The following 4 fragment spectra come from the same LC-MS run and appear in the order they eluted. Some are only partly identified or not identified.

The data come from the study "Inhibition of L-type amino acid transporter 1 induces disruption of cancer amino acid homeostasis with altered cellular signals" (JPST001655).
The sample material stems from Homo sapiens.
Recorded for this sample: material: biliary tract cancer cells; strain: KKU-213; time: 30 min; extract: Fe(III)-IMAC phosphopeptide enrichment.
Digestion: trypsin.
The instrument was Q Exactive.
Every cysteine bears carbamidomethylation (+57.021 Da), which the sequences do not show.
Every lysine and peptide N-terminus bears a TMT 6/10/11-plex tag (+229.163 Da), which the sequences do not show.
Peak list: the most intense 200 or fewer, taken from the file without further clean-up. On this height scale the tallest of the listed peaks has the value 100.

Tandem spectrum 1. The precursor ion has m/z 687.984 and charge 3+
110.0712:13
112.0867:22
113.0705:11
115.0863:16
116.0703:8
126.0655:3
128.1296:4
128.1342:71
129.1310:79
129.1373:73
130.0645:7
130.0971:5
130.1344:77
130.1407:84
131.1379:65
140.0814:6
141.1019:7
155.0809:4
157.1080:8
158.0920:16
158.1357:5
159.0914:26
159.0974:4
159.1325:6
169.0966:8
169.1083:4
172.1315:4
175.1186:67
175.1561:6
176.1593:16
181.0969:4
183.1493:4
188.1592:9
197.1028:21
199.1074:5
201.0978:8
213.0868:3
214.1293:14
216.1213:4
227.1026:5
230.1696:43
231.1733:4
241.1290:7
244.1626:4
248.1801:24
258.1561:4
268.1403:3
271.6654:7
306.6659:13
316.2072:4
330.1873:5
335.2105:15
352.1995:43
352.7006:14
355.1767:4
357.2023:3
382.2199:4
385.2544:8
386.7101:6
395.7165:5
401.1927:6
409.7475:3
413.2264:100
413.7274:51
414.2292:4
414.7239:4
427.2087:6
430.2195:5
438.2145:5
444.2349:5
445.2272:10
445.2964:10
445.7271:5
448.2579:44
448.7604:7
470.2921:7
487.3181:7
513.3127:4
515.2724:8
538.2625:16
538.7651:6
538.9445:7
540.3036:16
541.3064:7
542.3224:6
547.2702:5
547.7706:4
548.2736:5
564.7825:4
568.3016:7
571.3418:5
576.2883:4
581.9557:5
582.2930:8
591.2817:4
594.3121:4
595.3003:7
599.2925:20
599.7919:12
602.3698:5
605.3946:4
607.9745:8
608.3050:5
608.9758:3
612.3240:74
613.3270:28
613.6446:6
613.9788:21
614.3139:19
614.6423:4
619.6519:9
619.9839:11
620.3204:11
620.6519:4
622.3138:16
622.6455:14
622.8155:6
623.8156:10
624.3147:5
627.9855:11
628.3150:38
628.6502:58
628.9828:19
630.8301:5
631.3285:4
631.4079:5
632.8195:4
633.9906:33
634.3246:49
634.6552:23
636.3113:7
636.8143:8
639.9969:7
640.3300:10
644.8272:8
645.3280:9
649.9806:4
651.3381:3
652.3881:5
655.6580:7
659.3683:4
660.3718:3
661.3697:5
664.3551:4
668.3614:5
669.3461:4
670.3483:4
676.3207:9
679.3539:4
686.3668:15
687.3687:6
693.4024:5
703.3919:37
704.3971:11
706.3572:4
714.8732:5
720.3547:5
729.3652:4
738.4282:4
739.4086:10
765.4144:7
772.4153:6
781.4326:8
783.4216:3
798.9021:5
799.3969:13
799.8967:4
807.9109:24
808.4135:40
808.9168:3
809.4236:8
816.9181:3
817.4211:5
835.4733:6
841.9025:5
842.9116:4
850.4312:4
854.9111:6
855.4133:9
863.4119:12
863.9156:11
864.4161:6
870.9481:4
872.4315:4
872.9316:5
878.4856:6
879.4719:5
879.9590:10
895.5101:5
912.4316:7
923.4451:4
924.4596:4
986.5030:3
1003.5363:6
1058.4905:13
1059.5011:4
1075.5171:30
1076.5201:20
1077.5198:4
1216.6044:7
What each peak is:
ion	m/z
y1	175.1186
y5	676.3207
y7^2	445.2272
b2	487.3181
b2^2	244.1626
b4	703.3919
b4^2	352.1995
y1-H2O	157.1080
y1-NH3	158.0920
y2-CH4SO	258.1561
y3-CH4SO	444.2349
y4-CH4SO	515.2724
y5-CH4SO	612.3240
y7-CH4SO^2	413.2264
b2-NH3	470.2921
b3-NH3	571.3418
b4-NH3	686.3668
b5-H3PO4	772.4153
b5-H3PO4^2	386.7101
b8-H3PO4	1075.5171
b8-H3PO4^2	538.2625
b10-H3PO4^2	644.8272
int PAW	355.1767
int GRPA	382.2199
immonium R-NH3	112.0867
immonium W	159.0914
whole tag	230.1696
reporter	128.1296
reporter	128.1342
reporter	129.1310
reporter	129.1373
reporter	130.1344
reporter	130.1407
reporter	131.1379
y1-NH3+i	159.0974
whole tag+i	231.1733
b4^2+i	352.7006
y7-CH4SO^2+i	413.7274
y7-CH4SO^2+2i	414.2292
y7^2+i	445.7271
b8-H3PO4^2+i	538.7651
y5-CH4SO+i	613.3270
b10-H3PO4^2+i	645.3280
b4-NH3+i	687.3687
b4+i	704.3971
b8-H3PO4+i	1076.5201
b8-H3PO4+2i	1077.5198
Sequence: TRTDS(ph)TSDGRPAWM(ox)R, weak, 55% or TRTDSTS(ph)DGRPAWM(ox)R, very weak, 25% or TRTDST(ph)SDGRPAWM(ox)R, very weak, 20%
The peaks do not settle the modification site.
Neutral mass: 2060.930 Da

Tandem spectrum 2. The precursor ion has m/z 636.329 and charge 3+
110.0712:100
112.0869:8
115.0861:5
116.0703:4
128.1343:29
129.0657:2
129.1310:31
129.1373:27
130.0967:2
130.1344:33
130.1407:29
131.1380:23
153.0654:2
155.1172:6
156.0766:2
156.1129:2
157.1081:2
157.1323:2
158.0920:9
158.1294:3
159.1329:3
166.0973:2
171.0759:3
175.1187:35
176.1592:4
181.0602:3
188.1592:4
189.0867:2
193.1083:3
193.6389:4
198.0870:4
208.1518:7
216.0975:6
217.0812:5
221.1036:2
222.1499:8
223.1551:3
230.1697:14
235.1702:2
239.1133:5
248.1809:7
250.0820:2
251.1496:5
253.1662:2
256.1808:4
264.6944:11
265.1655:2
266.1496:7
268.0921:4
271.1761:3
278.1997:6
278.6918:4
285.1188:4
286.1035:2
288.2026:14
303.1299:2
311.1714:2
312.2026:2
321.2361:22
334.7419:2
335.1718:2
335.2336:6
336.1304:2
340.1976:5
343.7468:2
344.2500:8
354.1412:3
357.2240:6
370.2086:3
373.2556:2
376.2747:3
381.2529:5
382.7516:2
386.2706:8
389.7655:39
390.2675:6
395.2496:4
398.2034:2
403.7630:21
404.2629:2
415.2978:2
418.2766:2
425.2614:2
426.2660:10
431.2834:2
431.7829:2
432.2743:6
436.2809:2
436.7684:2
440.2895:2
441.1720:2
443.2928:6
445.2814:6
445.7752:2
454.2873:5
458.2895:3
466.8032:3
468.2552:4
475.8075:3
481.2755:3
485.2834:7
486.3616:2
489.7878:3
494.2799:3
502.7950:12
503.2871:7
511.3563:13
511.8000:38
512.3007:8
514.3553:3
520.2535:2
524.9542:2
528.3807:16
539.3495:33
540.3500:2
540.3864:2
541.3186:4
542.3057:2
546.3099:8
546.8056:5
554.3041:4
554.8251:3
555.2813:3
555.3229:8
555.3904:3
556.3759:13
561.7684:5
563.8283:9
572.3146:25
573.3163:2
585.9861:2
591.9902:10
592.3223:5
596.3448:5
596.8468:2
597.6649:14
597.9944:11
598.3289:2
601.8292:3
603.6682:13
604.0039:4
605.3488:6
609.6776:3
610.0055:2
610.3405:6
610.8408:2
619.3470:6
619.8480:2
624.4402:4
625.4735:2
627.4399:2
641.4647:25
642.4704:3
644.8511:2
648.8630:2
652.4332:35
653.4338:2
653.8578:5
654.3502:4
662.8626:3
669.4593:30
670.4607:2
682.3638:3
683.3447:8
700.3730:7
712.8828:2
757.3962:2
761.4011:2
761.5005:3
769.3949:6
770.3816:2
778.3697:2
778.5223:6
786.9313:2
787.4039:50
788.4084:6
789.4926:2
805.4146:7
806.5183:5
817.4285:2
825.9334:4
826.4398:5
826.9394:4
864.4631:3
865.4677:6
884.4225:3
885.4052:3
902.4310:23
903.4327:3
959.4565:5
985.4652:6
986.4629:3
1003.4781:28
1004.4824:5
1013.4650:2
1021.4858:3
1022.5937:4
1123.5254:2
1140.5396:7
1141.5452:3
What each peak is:
ion	m/z
y1	175.1187
y2	288.2026
b1	386.2706
b1^2	193.6389
b2	443.2928
b2^2	222.1499
b3	556.3759
b3^2	278.6918
b4	669.4593
b4^2	335.2336
b5	806.5183
b5^2	403.7630
b6^2	454.2873
b7	1022.5937
b7^2	511.8000
b9^2	619.3470
y1-H2O	157.1081
y1-NH3	158.0920
y2-NH3	271.1761
y3-H2O	357.2240
y4-H2O	485.2834
y5-H3PO4	572.3146
y6-H3PO4	700.3730
y7-H3PO4	787.4039
y8-H3PO4	902.4310
y9-H3PO4	1003.4781
y10-H3PO4	1140.5396
b2-NH3	426.2660
b3-NH3	539.3495
b4-NH3	652.4332
b5-NH3	789.4926
b5-NH3^2	395.2496
b6-H2O^2	445.2814
b6-NH3^2	445.7752
b7-H2O^2	502.7950
b8-H2O^2	546.3099
b9-H2O^2	610.3405
b10-H3PO4^2	653.8578
b12-H3PO4^2	761.4011
a2	415.2978
a3	528.3807
a4	641.4647
a5	778.5223
p-H3PO4^3	603.6682
int TD-CO	189.0867
int SQ-H2O	198.0870
int SQ	216.0975
int TD	217.0812
int HT-H2O	221.1036
int LH-CO	223.1551
int HT	239.1133
int LH	251.1496
int HTD-H2O	336.1304
int HTD	354.1412
int HTDS	441.1720
immonium H	110.0712
immonium R-NH3	112.0869
whole tag	230.1697
reporter	128.1343
reporter	129.1310
reporter	129.1373
reporter	130.1344
reporter	130.1407
reporter	131.1380
b5^2+i	404.2629
b7^2+i	512.3007
b3-NH3+i	540.3500
y5-H3PO4+i	573.3163
p-H3PO4^3+i	604.0039
b9-H2O^2+i	610.8408
b9^2+i	619.8480
a4+i	642.4704
b4-NH3+i	653.4338
b4+i	670.4607
y7-H3PO4+i	788.4084
y8-H3PO4+i	903.4327
y9-H3PO4+i	1004.4824
y10-H3PO4+i	1141.5452
Sequence: RGILHTDSQS(ph)QSLR, weak, 60% or RGILHTDSQSQS(ph)LR, very weak, 35%
The peaks do not settle the modification site.
Neutral mass: 1905.965 Da

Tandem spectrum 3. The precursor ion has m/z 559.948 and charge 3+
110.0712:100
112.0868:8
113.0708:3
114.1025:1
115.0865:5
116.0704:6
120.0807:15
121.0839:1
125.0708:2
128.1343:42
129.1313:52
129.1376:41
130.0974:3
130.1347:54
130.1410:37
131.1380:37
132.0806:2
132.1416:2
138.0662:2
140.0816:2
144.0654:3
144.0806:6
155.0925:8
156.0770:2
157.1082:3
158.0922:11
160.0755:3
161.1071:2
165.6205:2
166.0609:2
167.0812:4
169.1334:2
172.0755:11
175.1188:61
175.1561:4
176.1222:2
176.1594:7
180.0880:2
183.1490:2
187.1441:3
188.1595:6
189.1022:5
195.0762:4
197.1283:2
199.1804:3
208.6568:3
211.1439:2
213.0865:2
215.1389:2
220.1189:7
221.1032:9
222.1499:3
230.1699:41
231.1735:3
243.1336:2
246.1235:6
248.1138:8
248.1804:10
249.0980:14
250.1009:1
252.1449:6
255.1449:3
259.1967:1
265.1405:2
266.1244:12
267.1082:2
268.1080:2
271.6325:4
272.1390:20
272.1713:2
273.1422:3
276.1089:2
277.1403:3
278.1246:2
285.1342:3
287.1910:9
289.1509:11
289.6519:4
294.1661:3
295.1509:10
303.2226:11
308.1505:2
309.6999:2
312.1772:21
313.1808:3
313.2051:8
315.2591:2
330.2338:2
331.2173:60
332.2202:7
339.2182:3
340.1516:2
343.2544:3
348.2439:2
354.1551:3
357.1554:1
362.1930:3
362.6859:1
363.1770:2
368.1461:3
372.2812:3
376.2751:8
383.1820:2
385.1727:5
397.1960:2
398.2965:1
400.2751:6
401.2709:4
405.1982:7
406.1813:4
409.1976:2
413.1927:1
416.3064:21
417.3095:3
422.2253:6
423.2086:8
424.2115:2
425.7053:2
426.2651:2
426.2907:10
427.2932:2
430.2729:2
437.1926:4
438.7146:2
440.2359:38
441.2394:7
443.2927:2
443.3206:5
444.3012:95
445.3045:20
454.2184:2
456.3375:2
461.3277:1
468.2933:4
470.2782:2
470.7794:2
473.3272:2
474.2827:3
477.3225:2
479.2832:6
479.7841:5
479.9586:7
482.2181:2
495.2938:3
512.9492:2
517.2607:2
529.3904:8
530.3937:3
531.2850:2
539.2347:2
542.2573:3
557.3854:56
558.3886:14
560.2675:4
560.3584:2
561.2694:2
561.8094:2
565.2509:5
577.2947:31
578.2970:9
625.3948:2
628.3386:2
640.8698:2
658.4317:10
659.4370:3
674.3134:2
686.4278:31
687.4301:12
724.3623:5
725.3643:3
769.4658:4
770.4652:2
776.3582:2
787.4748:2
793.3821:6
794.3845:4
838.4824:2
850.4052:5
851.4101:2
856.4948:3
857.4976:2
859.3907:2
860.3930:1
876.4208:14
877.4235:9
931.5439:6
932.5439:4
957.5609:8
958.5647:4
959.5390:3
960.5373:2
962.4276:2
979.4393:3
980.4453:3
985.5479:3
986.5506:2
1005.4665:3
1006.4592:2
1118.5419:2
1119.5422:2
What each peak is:
ion	m/z
y1	175.1188
y2	312.1772
y3	440.2359
y4	577.2947
y4^2	289.1509
y5	724.3623
y5^2	362.6859
y10^2	674.3134
b1	331.2173
b2	444.3012
b3	557.3854
b4	686.4278
b5	787.4748
y1-H2O	157.1082
y1-NH3	158.0922
y2-H2O	294.1661
y2-NH3	295.1509
y3-H2O	422.2253
y3-NH3	423.2086
y6-H3PO4	793.3821
y6-H3PO4^2	397.1960
b2-H2O	426.2907
b5-H2O	769.4658
b6-H3PO4	856.4948
a1	303.2226
a2	416.3064
a3	529.3904
a4	658.4317
int LE-CO	215.1389
int LE	243.1336
int HQ	266.1244
int FH	285.1342
int FHQ	413.1927
immonium H	110.0712
immonium R-NH3	112.0868
immonium F	120.0807
whole tag	230.1699
reporter	128.1343
reporter	129.1313
reporter	129.1376
reporter	130.1347
reporter	130.1410
reporter	131.1380
immonium F+i	121.0839
reporter+i	132.1416
y1+i	176.1222
whole tag+i	231.1735
y4^2+i	289.6519
y2+i	313.1808
b1+i	332.2202
a2+i	417.3095
y3-NH3+i	424.2115
b2-H2O+i	427.2932
y3+i	441.2394
b2+i	445.3045
a3+i	530.3937
b3+i	558.3886
y4+i	578.2970
a4+i	659.4370
b4+i	687.4301
y5+i	725.3643
b5-H2O+i	770.4652
y6-H3PO4+i	794.3845
b6-H3PO4+i	857.4976
Sequence: TILETS(ph)FHQHR, strong, 85% or TILET(ph)SFHQHR, very weak, 15%
The peaks do not settle the modification site.
Theoretical neutral mass: 1676.8239 Da; Intensity explained: 69%; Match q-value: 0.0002; Neutral mass: 1676.822 Da; Order not fixed by the main ion series: none

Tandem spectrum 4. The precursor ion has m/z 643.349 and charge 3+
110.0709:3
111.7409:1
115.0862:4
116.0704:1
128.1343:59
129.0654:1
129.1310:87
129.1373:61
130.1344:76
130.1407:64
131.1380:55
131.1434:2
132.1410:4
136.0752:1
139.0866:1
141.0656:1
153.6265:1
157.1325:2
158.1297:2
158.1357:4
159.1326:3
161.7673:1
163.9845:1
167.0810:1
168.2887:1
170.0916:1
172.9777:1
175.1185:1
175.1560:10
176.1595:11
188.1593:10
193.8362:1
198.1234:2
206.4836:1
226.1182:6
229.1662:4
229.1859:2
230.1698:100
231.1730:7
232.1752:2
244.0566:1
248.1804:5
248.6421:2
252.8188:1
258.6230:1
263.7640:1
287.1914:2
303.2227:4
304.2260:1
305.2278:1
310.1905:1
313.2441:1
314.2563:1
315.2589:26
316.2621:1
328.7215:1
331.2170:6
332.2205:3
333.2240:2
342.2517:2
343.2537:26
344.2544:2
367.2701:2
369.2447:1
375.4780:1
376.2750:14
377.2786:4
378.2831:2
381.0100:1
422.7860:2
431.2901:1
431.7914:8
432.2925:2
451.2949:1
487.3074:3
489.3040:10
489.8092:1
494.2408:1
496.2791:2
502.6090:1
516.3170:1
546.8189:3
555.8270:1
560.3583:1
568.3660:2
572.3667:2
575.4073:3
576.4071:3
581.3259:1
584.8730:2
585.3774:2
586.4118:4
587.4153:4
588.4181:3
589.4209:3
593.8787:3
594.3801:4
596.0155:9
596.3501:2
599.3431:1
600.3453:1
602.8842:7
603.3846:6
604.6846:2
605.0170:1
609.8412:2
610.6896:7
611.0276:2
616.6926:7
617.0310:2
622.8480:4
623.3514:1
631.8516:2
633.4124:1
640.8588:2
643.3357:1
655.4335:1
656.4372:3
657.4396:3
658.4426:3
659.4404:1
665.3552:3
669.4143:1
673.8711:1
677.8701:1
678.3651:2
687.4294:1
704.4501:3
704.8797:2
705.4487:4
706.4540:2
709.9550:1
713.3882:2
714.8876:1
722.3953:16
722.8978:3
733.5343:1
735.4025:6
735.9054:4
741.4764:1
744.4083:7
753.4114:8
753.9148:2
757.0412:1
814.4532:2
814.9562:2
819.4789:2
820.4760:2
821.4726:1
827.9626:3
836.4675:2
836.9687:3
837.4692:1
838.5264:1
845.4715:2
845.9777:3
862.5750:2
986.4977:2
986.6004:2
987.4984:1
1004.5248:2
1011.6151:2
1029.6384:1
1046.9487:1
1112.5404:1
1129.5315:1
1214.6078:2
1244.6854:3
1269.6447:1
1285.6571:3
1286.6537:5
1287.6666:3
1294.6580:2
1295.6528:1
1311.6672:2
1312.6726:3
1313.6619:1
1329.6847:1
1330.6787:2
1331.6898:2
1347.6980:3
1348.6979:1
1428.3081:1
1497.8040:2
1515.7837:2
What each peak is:
ion	m/z
y1	376.2750
y2	733.5343
y2^2	367.2701
y3	862.5750
y3^2	431.7914
y4^2	489.3040
y5^2	546.8189
b1	343.2537
b3	568.3660
b4	669.4143
y3-H2O^2	422.7860
y6-H3PO4^2	581.3259
y7-H3PO4^2	631.8516
y9-H3PO4^2	744.4083
a1	315.2589
p-H3PO4^3	610.6896
whole tag	230.1698
reporter	128.1343
reporter	129.1310
reporter	129.1373
reporter	130.1344
reporter	130.1407
reporter	131.1380
reporter	131.1434
reporter+i	132.1410
whole tag+i	231.1730
whole tag+2i	232.1752
a1+i	316.2621
b1+i	344.2544
y1+i	377.2786
y1+2i	378.2831
y3^2+i	432.2925
y4^2+i	489.8092
p-H3PO4^3+i	611.0276
Sequence: LPQTS(ph)DDEKK, very strong, 98%
Theoretical neutral mass: 1927.0272 Da; Intensity explained: 64%; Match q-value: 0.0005; Neutral mass: 1927.025 Da; Order not fixed by the main ion series: P2-Q3